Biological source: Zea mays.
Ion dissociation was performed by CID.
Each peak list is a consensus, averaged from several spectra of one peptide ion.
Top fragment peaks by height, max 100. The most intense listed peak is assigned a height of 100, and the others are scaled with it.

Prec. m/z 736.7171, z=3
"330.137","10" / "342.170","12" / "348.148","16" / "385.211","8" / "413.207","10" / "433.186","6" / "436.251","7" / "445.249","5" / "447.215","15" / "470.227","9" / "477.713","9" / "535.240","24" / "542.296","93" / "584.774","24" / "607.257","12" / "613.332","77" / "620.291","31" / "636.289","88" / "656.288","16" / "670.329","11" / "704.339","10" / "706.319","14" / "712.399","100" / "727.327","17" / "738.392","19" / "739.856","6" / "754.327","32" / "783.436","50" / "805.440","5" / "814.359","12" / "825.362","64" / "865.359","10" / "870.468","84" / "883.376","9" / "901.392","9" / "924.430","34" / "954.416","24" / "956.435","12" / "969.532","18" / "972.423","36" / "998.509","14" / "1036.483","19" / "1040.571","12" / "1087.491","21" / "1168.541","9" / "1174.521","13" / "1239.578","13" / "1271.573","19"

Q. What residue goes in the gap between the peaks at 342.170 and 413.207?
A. A gap of 71.037 fits alanine (A), residue mass 71.037.

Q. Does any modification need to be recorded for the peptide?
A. No, none.

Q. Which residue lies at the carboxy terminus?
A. Arginine, R.

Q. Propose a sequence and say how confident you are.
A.
* AAAAGAGGEASSAPVAVSAVAPAGAAR	0.99

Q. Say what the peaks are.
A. 445.25 y_5+ | 542.30 y_6+ | 613.33 y_7+ | 712.40 y_8+ | 783.44 y_9+ | 870.47 y_10+ | 969.53 y_11+ | 1040.57 y_12+ | 342.17 b_5+ | 413.21 b_6+ | 470.23 b_7+ | 656.29 b_9+ | 727.33 b_10+ | 814.36 b_11+ | 901.39 b_12+ | 972.42 b_13+ | 1168.54 b_15+ | 1239.58 b_16+ | 883.38 b_12-H2O+ | 954.42 b_13-H2O+ | 385.21 a_6+

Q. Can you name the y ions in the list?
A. y5, y6, y7, y8, y9, y10, y11 and y12.

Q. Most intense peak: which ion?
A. The ion observed at m/z 712.399 is y_8+. It represents the last 8 residues (VAPAGAAR), charge 1+.

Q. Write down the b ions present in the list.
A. b5, b6, b7, b9, b10, b11, b12, b13, b15 and b16.

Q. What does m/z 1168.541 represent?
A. The peak at m/z 1168.541 is b_15+: the first 15 residues (AAAAGAGGEASSAPV), charge 1+.